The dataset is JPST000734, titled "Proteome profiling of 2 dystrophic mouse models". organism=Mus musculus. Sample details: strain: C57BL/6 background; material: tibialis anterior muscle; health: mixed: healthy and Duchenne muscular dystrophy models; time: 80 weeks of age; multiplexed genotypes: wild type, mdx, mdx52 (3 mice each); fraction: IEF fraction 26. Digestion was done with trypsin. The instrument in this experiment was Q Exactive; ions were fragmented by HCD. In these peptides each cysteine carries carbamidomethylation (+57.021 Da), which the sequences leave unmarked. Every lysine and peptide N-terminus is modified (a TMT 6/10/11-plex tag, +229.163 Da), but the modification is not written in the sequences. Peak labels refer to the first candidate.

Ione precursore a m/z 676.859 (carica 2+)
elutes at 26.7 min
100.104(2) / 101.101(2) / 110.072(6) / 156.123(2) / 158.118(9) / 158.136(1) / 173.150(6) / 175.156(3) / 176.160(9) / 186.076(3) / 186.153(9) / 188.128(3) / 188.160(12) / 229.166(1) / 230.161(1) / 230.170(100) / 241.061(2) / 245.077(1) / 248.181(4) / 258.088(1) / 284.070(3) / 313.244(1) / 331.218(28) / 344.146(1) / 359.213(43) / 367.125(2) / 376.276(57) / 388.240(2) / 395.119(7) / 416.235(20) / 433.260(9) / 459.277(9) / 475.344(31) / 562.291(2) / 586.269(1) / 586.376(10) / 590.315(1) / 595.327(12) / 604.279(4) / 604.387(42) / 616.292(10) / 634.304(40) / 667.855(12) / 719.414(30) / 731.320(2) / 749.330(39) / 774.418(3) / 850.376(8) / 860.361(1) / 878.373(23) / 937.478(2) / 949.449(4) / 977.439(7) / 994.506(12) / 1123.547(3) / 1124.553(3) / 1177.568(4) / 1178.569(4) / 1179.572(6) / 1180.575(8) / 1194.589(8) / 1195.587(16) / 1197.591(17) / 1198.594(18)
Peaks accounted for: [(230.170, "whole tag"), (331.218, "a1"), (359.213, "b1"), (376.276, "y1"), (475.344, "y2"), (586.376, "y3-H2O"), (604.387, "y3"), (667.855, "precursor-H2O(2+)"), (731.320, "b4-H2O"), (749.330, "b4"), (850.376, "a5"), (860.361, "b5-H2O"), (878.373, "b5"), (949.449, "a6"), (977.439, "b6"), (994.506, "y6")]
Top hit: EEM(ox)NEVK - unlikely
Observed mass: 1351.703 Da